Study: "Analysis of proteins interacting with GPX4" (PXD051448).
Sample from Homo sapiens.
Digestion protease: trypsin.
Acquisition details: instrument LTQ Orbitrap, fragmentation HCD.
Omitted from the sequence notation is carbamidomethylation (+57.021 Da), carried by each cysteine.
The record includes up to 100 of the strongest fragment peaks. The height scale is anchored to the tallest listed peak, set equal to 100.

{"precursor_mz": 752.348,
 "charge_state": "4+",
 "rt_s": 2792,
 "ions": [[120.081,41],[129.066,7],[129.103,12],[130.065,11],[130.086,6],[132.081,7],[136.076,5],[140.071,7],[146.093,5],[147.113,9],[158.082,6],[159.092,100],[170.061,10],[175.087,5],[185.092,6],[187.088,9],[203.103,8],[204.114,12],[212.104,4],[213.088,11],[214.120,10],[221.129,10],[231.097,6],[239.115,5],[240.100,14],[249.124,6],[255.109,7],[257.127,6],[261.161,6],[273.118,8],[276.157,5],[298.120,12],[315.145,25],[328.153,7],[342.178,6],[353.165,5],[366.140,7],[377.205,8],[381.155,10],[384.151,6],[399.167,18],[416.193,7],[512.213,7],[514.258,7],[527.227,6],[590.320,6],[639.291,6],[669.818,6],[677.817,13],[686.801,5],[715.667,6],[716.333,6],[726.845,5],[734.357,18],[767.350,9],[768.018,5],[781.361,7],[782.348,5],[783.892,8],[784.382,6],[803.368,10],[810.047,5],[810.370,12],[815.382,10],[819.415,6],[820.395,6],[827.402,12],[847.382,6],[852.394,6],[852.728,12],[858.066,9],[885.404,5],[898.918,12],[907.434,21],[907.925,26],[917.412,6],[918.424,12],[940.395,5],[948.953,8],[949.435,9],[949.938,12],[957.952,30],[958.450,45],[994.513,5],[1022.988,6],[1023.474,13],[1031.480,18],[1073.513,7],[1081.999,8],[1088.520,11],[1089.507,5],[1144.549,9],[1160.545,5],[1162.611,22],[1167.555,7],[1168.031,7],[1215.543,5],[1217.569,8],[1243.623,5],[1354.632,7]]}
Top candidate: ETWQQGNTFTCSVLHEGLHNH[Oxidation]HTEK [55%] / ETWQQGNTFTCSVLHEGLHNHH[Oxidation]TEK [15%]
Observed mass: 3005.363 Da
Interpreted peaks (top candidate): {"120.081": "Imm-F", "129.103": "y1-H2O+", "130.086": "y1-NH3+", "147.113": "y1+", "159.092": "Imm-W", "203.103": "a2+", "213.088": "b2-H2O+", "231.097": "b2+", "239.115": "int HT", "249.124": "y4-NH3++", "255.109": "int GNT-H2O", "257.127": "int QQ", "273.118": "int GNT", "276.157": "y2+", "315.145": "int WQ", "377.205": "y3+", "399.167": "b3-H2O+", "416.193": "int TWQ", "514.258": "y4+", "527.227": "b4-H2O+", "677.817": "y11++", "734.357": "y12++", "781.361": "y6+", "783.892": "y13++", "827.402": "y14++", "898.918": "y15-NH3++", "907.434": "y15++", "918.424": "y7+", "948.953": "y16-H2O++", "949.435": "y16-NH3++", "949.938": "y16-NH3++ 13C", "957.952": "y16++", "958.450": "y16++ 13C", "1022.988": "y17-NH3++", "1031.480": "y17++", "1073.513": "y18-NH3++", "1081.999": "y18++", "1088.520": "y9+", "1167.555": "y20++", "1217.569": "y10+", "1354.632": "y11+"}